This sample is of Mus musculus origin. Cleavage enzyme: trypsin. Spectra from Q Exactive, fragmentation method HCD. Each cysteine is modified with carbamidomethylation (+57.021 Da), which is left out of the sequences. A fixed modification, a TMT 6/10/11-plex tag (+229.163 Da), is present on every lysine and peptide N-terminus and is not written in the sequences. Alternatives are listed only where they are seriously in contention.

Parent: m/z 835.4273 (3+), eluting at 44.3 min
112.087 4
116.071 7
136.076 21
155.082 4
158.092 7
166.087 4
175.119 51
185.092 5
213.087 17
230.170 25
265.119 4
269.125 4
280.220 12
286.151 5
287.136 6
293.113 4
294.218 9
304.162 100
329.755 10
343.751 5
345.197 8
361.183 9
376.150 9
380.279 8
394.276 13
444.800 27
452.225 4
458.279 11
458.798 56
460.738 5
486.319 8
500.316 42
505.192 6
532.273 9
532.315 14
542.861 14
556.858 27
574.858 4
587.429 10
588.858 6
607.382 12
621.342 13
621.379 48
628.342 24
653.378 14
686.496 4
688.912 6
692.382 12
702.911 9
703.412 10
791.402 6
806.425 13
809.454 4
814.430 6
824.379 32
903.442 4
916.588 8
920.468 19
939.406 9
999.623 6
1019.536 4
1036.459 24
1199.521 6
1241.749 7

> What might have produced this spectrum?
KVTEM[Oxidation]LEYPDYELDER
Confidence: 99%

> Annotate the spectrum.
112.087 = immonium R-17, 136.076 = immonium Y, 158.092 = y1-17, 175.119 = y1, 185.092 = int PD-28, 213.087 = int PD, 230.170 = tag ion, 265.119 = int EY-28, 286.151 = y2-18, 287.136 = y2-17, 293.113 = int EY, 294.218 = b1^2, 304.162 = y2, 343.751 = b2^2, 376.150 = int YPD, 394.276 = b3^2, 458.798 = b4^2, 505.192 = int EYPD, 532.273 = y4, 532.315 = b5^2, 587.429 = b1, 588.858 = b6^2, 653.378 = b7^2, 686.496 = b2, 824.379 = y6, 916.588 = b4, 939.406 = y7, 999.623 = b5-64, 1036.459 = y8, 1199.521 = y9, 1241.749 = b7-64

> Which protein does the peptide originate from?
Titin (Ttn, A2ASS6), residues 31915 to 31930.